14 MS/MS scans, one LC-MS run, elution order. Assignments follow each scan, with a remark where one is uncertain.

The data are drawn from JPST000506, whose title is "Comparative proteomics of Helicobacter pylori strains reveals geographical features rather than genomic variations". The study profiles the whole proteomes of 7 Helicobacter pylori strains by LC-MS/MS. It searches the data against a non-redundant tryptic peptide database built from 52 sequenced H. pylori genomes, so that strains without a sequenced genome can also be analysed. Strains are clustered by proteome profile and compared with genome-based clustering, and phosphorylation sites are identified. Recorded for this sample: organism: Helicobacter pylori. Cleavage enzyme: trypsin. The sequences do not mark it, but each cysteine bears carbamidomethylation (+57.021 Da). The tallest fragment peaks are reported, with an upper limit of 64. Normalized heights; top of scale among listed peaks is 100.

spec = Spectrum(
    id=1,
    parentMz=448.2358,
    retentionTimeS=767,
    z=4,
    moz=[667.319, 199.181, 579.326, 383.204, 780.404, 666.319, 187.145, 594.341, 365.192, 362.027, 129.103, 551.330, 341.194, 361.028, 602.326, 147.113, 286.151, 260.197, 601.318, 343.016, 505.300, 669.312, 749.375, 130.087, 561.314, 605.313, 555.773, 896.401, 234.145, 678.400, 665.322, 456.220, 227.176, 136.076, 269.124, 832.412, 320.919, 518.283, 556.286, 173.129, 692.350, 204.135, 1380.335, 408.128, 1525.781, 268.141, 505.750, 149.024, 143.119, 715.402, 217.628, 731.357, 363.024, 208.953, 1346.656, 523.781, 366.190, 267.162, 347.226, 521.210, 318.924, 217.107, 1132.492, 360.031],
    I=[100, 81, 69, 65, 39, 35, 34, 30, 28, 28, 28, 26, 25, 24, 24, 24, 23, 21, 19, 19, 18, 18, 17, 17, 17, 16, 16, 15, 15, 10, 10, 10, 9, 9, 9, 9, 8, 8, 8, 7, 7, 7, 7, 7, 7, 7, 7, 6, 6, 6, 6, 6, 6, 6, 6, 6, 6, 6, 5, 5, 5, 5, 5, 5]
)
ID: ERPPVVTIM[Oxidation]GHVDHGK via the M+2 peak
Conf.: very strong
Fragment assignments: 129.10 = y(1)-H2O, 130.09 = y(1)-NH3, 147.11 = y(1), 204.14 = y(2), 268.14 = b(2)-H2O, 269.12 = b(2)-NH3, 286.15 = b(2), 341.19 = y(3), 365.19 = b(3)-H2O, 383.20 = b(3), 456.22 = y(4), 551.33 = a(5), 555.77 = y(10)²⁺, 561.31 = b(5)-H2O, 579.33 = b(5), 605.31 = y(11)²⁺, 678.40 = b(6), 692.35 = y(6), 731.36 = y(7)-H2O, 749.38 = y(7), 832.41 = y(8)-CH4SO, 896.40 = y(8)

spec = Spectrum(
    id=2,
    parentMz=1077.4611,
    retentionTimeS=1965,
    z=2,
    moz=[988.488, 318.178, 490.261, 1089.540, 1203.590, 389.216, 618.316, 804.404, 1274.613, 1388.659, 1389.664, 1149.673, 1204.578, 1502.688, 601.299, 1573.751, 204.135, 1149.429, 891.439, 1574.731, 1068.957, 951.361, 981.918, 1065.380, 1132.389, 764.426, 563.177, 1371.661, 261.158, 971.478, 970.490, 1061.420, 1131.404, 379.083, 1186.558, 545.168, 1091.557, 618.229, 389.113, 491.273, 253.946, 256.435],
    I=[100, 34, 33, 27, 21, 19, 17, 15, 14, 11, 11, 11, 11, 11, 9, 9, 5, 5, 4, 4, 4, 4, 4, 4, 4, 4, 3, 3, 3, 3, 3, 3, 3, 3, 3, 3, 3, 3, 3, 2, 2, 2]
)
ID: SSSN[Deamidated]GM[Oxidation]ANNANTPSWQTAGGGK
Conf.: strong
Fragment assignments: 204.14 = y(2), 261.16 = y(3), 318.18 = y(4), 389.22 = y(5), 490.26 = y(6), 563.18 = b(6)-H2O, 601.30 = y(7)-NH3, 618.32 = y(7), 804.40 = y(8), 891.44 = y(9), 951.36 = b(10), 970.49 = y(10)-H2O, 971.48 = y(10)-NH3, 981.92 = y(20)-NH3²⁺, 988.49 = y(10), 1065.38 = b(11), 1068.96 = p-NH3²⁺, 1089.54 = y(11), 1149.43 = b(12)-NH3, 1186.56 = y(12)-NH3, 1203.59 = y(12), 1274.61 = y(13), 1371.66 = y(14)-NH3, 1388.66 = y(14), 1389.66 = y(14) isotope, 1502.69 = y(15), 1573.75 = y(16)

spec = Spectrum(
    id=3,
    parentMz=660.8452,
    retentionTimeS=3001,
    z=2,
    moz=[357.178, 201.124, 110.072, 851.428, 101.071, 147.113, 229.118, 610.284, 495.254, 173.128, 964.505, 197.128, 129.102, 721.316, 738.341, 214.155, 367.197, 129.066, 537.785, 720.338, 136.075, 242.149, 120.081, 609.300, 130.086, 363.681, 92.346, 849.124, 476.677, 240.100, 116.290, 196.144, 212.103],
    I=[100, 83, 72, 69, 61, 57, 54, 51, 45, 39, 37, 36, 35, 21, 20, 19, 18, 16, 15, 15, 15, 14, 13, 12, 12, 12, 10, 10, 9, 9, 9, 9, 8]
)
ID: VEQILQN[Deamidated]QGYK
Conf.: strong
Fragment assignments: 101.07 = Q immonium, 129.10 = y(1)-H2O, 130.09 = y(1)-NH3, 136.08 = Y immonium, 147.11 = y(1), 201.12 = a(2), 214.16 = int(QI-CO), 229.12 = b(2), 242.15 = int(QI), 357.18 = b(3), 367.20 = y(3), 495.25 = y(4), 610.28 = y(5), 721.32 = y(6)-NH3, 738.34 = y(6), 851.43 = y(7), 964.51 = y(8)

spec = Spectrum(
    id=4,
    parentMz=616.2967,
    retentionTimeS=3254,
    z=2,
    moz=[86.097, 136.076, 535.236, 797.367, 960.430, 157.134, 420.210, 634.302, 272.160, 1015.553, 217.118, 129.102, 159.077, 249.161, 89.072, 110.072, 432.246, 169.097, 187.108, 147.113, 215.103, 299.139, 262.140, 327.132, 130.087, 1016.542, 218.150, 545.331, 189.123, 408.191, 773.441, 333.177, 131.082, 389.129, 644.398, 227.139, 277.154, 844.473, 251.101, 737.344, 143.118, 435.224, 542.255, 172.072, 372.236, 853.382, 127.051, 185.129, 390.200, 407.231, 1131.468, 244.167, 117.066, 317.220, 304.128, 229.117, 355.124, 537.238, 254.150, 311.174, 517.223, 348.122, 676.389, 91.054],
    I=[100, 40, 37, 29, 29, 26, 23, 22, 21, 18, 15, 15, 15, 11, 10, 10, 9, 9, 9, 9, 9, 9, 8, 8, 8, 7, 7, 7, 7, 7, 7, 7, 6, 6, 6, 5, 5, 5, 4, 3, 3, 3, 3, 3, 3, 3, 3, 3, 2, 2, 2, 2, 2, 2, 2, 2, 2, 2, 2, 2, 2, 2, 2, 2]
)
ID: TGIYYVN[Deamidated]SADK
Conf.: very strong
Fragment assignments: 86.10 = L/I immonium, 129.10 = y(1)-H2O, 130.09 = y(1)-NH3, 131.08 = a(2), 136.08 = Y immonium, 147.11 = y(1), 159.08 = b(2), 187.11 = int(VN[Deamidated]-CO), 215.10 = int(VN[Deamidated]), 244.17 = a(3), 249.16 = int(IY-CO), 254.15 = b(3)-H2O, 262.14 = y(2), 272.16 = b(3), 277.15 = int(IY), 299.14 = int(YY-CO), 327.13 = int(YY), 333.18 = y(3), 389.13 = int(N[Deamidated]SAD), 407.23 = a(4), 420.21 = y(4), 435.22 = b(4), 517.22 = y(5)-H2O, 535.24 = y(5), 634.30 = y(6), 797.37 = y(7), 960.43 = y(8)

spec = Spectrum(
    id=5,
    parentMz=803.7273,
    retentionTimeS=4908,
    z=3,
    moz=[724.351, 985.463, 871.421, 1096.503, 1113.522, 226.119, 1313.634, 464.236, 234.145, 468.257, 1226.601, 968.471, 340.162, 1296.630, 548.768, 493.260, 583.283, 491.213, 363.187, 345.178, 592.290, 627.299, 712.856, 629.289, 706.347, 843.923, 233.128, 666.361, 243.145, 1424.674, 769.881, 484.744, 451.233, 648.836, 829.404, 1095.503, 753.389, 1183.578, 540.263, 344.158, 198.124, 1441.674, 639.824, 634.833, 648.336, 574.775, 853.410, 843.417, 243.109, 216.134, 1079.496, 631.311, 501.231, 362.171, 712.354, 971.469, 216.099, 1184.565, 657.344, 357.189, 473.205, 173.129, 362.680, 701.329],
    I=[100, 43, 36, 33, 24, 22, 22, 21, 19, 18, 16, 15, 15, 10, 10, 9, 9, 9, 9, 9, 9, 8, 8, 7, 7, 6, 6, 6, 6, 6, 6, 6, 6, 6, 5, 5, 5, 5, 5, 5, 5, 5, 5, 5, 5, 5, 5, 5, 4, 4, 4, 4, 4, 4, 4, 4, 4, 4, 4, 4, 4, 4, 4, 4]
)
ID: PQNKPTSSQQSLQNFPYTESK
Conf.: very strong
Fragment assignments: 198.12 = a(2), 216.10 = int(SQ), 216.13 = y(2)-H2O, 226.12 = b(2), 234.15 = y(2), 243.11 = int(QN), 243.15 = int(NK), 340.16 = b(3), 344.16 = int(SQQ), 345.18 = y(3)-H2O, 362.17 = int(PYT), 362.68 = y(6)²⁺, 363.19 = y(3), 451.23 = b(4)-NH3, 464.24 = y(4), 468.26 = b(4), 484.74 = b(9)²⁺, 491.21 = int(PYTE), 501.23 = int(PTSSQ), 540.26 = b(10)-NH3²⁺, 548.77 = b(10)²⁺, 583.28 = b(11)-H2O²⁺, 592.29 = b(11)²⁺, 627.30 = y(5), 629.29 = int(PTSSQQ), 639.82 = b(12)-H2O²⁺, 648.84 = b(12)²⁺, 666.36 = b(6), 706.35 = y(6)-H2O, 712.35 = y(12)-H2O²⁺, 712.86 = b(13)²⁺, 724.35 = y(6), 753.39 = b(7), 769.88 = b(14)²⁺, 843.42 = b(15)²⁺, 843.92 = b(15)²⁺ isotope, 853.41 = y(7)-H2O, 871.42 = y(7), 968.47 = b(9), 971.47 = y(17)²⁺, 985.46 = y(8), 1095.50 = y(9)-H2O, 1096.50 = y(9)-NH3, 1113.52 = y(9), 1183.58 = b(11), 1226.60 = y(10), 1313.63 = y(11), 1424.67 = y(12)-NH3

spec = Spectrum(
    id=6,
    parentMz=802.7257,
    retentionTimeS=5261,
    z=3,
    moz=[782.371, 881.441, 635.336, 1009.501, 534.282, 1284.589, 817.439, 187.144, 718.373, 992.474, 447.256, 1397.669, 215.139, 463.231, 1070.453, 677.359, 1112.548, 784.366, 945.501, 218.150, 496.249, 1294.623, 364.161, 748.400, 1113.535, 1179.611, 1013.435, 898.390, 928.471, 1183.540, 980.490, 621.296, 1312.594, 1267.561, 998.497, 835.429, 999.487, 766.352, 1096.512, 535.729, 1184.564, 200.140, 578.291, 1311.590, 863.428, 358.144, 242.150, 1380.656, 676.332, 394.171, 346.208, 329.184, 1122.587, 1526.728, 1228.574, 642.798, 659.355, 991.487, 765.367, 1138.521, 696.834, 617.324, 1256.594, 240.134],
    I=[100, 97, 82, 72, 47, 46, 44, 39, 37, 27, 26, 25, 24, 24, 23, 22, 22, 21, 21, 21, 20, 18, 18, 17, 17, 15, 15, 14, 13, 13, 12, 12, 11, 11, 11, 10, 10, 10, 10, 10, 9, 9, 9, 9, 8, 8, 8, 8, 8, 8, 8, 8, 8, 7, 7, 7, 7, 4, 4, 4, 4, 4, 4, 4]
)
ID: ITPEHVASYNN[Deamidated]GIQVM[Oxidation]TSTQAK
Conf.: strong
Could also be: ITPEHVASYN[Deamidated]NGIQVM[Oxidation]TSTQAK - very weak
Localization is not certain.
Fragment assignments (best match): 187.14 = a(2), 200.14 = y(2)-H2O, 215.14 = b(2), 218.15 = y(2), 242.15 = int(IQ), 329.18 = y(3)-NH3, 346.21 = y(3), 364.16 = int(PEH), 447.26 = y(4), 463.23 = int(PEHV), 496.25 = y(9)-H2O²⁺, 534.28 = y(5), 578.29 = b(5), 617.32 = y(6)-H2O, 621.30 = int(PEHVAS), 635.34 = y(6), 642.80 = b(12)²⁺, 659.36 = b(6)-H2O, 677.36 = b(6), 718.37 = y(7)-CH4SO, 748.40 = b(7), 782.37 = y(7), 817.44 = y(8)-CH4SO, 835.43 = b(8), 863.43 = y(8)-H2O, 881.44 = y(8), 945.50 = y(9)-CH4SO, 980.49 = b(9)-H2O, 991.49 = y(9)-H2O, 992.47 = y(9)-NH3, 998.50 = b(9), 1009.50 = y(9), 1096.51 = y(20)²⁺, 1112.55 = b(10), 1122.59 = y(10), 1138.52 = y(21)-NH3²⁺, 1179.61 = y(11), 1256.59 = a(12), 1267.56 = b(12)-NH3, 1284.59 = b(12), 1294.62 = y(12), 1380.66 = b(13)-NH3, 1397.67 = b(13)

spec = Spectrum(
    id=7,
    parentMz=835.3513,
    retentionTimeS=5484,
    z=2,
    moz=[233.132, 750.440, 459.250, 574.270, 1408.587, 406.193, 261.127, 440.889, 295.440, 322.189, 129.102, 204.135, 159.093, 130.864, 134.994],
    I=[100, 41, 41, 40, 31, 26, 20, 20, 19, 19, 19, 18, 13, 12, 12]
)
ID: M[Oxidation]ICNDTWSADHFR via the M+1 peak
Conf.: moderate
Fragment assignments: 159.09 = W immonium, 233.13 = a(2), 261.13 = b(2), 322.19 = y(2), 459.25 = y(3), 574.27 = y(4), 1408.59 = y(11)

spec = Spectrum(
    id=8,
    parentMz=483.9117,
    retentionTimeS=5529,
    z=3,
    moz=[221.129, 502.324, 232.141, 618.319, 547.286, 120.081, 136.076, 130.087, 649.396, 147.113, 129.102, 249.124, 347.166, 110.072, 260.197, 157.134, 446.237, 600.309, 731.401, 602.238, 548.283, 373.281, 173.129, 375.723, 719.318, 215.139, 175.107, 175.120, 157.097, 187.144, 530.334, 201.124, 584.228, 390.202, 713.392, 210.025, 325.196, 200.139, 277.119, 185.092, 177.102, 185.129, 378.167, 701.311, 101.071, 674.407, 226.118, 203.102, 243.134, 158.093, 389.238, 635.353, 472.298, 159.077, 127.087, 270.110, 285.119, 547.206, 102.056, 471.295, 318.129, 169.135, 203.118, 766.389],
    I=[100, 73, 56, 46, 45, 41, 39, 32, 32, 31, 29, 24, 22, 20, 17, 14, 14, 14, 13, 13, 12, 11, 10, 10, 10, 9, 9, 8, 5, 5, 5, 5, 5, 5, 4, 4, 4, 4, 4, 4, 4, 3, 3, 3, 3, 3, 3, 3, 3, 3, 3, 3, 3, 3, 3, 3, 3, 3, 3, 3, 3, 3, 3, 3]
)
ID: TTDSSAGVLATVDGR
Conf.: very strong
Fragment assignments: 158.09 = y(1)-NH3, 175.11 = a(2), 175.12 = y(1), 185.09 = b(2)-H2O, 203.10 = b(2), 232.14 = y(2), 318.13 = b(3), 347.17 = y(3), 446.24 = y(4), 547.29 = y(5), 600.31 = y(6)-H2O, 602.24 = b(7)-H2O, 618.32 = y(6), 701.31 = b(8)-H2O, 713.39 = y(7)-H2O, 719.32 = b(8), 731.40 = y(7)

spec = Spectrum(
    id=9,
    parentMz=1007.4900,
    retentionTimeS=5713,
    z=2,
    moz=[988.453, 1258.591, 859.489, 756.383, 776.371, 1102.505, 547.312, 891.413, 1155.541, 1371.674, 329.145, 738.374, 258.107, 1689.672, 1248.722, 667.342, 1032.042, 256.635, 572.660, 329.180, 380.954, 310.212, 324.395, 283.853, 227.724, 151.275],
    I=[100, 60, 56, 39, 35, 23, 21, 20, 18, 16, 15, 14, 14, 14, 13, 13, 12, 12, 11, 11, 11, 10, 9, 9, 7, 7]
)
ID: SIQEANIGVNPN[Deamidated]NDGETIK
Conf.: moderate
Could also be: SIQEANIGVNPNN[Deamidated]DGETIK - very weak
Localization is not certain.
Fragment assignments (best match): 258.11 = int(QE), 329.15 = int(QEA), 329.18 = b(3), 547.31 = y(5), 738.37 = b(7)-H2O, 756.38 = b(7), 776.37 = y(7), 891.41 = y(8), 988.45 = y(9), 1102.51 = y(10), 1258.59 = y(12), 1371.67 = y(13)

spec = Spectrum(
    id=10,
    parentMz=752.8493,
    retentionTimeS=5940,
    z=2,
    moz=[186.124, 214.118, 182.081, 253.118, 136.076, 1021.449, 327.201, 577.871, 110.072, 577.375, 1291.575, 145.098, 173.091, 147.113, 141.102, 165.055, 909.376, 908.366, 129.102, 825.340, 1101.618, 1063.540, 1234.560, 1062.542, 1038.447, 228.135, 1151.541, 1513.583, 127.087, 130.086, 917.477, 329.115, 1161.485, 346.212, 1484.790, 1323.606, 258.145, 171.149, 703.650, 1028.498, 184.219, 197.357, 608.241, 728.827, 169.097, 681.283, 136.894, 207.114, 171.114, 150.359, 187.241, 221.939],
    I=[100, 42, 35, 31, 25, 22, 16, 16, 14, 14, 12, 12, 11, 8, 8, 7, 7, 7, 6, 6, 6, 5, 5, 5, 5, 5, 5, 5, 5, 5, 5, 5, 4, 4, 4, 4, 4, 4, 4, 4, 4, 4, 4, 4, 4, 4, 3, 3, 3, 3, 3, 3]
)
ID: NVIEGDHEGSLTAY
Conf.: moderate
Fragment assignments: 110.07 = H immonium, 136.08 = Y immonium, 145.10 = int(TA-CO), 173.09 = int(TA), 182.08 = y(1), 186.12 = a(2), 214.12 = b(2), 253.12 = y(2), 258.15 = int(GSL), 327.20 = b(3), 1038.45 = b(10), 1151.54 = b(11), 1234.56 = b(12)-H2O, 1291.58 = y(12), 1323.61 = b(13)

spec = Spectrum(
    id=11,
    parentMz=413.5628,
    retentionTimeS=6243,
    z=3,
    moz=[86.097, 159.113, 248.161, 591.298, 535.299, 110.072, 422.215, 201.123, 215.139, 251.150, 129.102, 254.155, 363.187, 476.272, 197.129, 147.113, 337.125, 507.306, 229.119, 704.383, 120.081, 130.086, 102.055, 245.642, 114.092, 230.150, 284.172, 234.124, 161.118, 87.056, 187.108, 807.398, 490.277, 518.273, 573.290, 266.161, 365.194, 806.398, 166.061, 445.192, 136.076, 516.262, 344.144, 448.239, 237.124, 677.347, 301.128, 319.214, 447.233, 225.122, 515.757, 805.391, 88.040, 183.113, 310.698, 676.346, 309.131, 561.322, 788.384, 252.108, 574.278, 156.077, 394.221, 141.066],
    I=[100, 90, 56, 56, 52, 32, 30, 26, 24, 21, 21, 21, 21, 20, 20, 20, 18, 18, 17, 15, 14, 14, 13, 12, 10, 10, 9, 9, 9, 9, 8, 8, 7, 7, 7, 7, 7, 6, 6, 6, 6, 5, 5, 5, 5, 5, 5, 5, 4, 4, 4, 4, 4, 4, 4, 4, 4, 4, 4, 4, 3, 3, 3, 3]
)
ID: IHNGLLDLN[Deamidated]TK
Conf.: very strong
Fragment assignments: 86.10 = L/I immonium, 87.06 = N immonium, 88.04 = D immonium, 110.07 = H immonium, 129.10 = y(1)-H2O, 130.09 = y(1)-NH3, 147.11 = y(1), 201.12 = int(LD-CO), 229.12 = int(LD), 230.15 = y(2)-H2O, 248.16 = y(2), 251.15 = b(2), 252.11 = int(HN), 309.13 = int(HNG), 344.14 = int(DLN[Deamidated]), 363.19 = y(3), 365.19 = b(3), 394.22 = a(4), 422.22 = b(4), 445.19 = int(DLN[Deamidated]T), 476.27 = y(4), 507.31 = a(5), 518.27 = b(5)-NH3, 535.30 = b(5), 573.29 = y(5)-H2O, 574.28 = y(5)-NH3, 591.30 = y(5), 704.38 = y(6)

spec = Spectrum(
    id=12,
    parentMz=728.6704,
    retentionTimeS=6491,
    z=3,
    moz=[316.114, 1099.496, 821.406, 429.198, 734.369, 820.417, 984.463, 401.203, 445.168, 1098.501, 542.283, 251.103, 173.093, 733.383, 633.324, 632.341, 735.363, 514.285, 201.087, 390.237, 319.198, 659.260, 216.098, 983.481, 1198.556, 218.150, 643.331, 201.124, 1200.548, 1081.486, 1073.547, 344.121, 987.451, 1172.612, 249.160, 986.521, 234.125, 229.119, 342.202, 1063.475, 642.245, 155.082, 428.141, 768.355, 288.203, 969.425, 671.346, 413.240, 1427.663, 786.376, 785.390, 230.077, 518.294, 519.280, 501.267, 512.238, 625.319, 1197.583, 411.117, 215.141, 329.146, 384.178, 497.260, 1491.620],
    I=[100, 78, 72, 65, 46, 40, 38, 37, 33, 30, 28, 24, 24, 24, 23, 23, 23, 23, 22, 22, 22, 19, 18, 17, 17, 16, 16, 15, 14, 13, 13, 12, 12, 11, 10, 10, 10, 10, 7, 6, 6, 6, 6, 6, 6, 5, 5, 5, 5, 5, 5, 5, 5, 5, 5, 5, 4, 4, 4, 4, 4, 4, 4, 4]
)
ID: AEDLITNNDVDYSTN[Deamidated]QATAK
Conf.: moderate
Could also be: AEDLITNNDVDYSTNQ[Deamidated]ATAK - very weak
Localization is not certain.
Fragment assignments (best match): 173.09 = a(2), 201.09 = b(2), 201.12 = y(2)-NH3, 215.14 = int(IT), 216.10 = int(TN), 218.15 = y(2), 229.12 = int(DL), 230.08 = int(ND), 251.10 = int(YS), 316.11 = b(3), 319.20 = y(3), 329.15 = int(NDV), 342.20 = int(DLI), 344.12 = int(NND), 390.24 = y(4), 401.20 = a(4), 429.20 = b(4), 445.17 = int(TNND), 501.27 = y(5)-NH3, 514.29 = a(5), 518.29 = y(5), 542.28 = b(5), 625.32 = b(6)-H2O, 633.32 = y(6), 643.33 = b(6), 734.37 = y(7), 821.41 = y(8), 969.43 = b(9)-NH3, 984.46 = y(9), 1081.49 = y(10)-H2O, 1099.50 = y(10), 1198.56 = y(11), 1200.55 = b(11)

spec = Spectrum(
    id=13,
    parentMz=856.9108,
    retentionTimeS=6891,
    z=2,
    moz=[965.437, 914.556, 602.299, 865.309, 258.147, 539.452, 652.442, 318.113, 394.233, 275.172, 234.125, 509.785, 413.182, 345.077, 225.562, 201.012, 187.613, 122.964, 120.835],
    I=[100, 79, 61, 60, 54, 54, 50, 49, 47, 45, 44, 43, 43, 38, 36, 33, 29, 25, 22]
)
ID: EGMLTTIHSYTSDQK via the M+2 peak
Conf.: weak
Fragment assignments: 258.15 = y(2)-NH3, 275.17 = y(2), 318.11 = b(3), 413.18 = b(4)-H2O, 965.44 = y(8)

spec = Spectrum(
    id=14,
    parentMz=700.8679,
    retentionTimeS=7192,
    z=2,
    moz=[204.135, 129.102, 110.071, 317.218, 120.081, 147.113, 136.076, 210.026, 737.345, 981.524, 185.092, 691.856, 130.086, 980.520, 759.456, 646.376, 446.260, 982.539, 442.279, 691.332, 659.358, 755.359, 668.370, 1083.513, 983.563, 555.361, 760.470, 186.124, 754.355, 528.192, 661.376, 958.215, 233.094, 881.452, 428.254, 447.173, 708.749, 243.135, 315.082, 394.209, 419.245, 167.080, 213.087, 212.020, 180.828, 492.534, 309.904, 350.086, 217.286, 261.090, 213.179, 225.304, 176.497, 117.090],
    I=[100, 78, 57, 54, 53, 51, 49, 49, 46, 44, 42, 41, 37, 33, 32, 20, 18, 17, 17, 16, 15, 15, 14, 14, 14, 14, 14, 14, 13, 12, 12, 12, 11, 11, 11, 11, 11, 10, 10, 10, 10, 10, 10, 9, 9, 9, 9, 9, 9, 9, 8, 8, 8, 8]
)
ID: EM[Oxidation]NHILSIEIGK via the M+1 peak
Conf.: very strong
Fragment assignments: 110.07 = H immonium, 129.10 = y(1)-H2O, 130.09 = y(1)-NH3, 147.11 = y(1), 186.12 = y(2)-H2O, 204.14 = y(2), 213.09 = b(2)-CH4SO, 317.22 = y(3), 428.25 = y(4)-H2O, 446.26 = y(4), 528.19 = b(4), 646.38 = y(6), 668.37 = p-CH4SO²⁺, 691.86 = p-NH3²⁺, 754.36 = b(6), 755.36 = b(6) isotope, 759.46 = y(7), 1083.51 = b(9)